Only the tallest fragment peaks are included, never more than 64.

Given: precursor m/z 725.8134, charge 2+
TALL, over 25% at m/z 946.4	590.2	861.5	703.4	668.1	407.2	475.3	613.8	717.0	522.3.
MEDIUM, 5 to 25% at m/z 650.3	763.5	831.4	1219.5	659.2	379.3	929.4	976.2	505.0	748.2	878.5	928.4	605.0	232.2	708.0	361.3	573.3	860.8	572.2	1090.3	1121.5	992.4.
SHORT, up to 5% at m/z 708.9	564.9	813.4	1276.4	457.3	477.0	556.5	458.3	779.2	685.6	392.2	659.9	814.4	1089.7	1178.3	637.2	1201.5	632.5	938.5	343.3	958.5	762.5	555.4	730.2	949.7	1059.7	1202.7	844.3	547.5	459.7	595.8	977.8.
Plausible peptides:
#1 [Gln->pyro-Glu]-QLS[Phospho]IDQLDNEGR	99%
PTMs: cyclisation to pyroglutamate on the N-terminus and phosphorylation on S3 | Molecular formula: C56H92N17O26P | Bonds covered: 10 of 11 | Precursor neutral mass: 1449.612 Da
Assigned peaks: y2 232.2, y3 361.3, b3 392.2, b4-H3PO4 407.2, y4-H2O 457.3, y4 475.3, b4 505.0, b5-H3PO4 522.3, y10-H3PO4 2+ 564.9, y5-H2O 572.2, y5-NH3 573.3, y5 590.2, y10-H2O 2+ 605.0, y10 2+ 613.8, b6-H3PO4 650.3, y6 703.4, p-H2O 2+ 717.0, b6 748.2, b7-H3PO4 763.5, y7-H2O 813.4, y7 831.4, b7 861.5, b8-H3PO4 878.5, y8-H2O 928.4, y8-NH3 929.4, y8 946.4, b8 976.2, b9-H3PO4 992.4, b9 1090.3, b10-H3PO4 1121.5, b10-H2O 1201.5, b10 1219.5, b11 1276.4

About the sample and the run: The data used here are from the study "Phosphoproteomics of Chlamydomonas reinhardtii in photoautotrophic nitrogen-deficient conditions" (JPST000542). Experimental condition: organism: Chlamydomonas reinhardtii; material: cells; genotype: wild type; medium: photoautotrophic, nitrogen-deficient, air with 5% CO2. Digestion protease: trypsin. Spectrometer: LTQ Orbitrap. Fragments were measured at unit resolution, so match them within 0.5 m/z.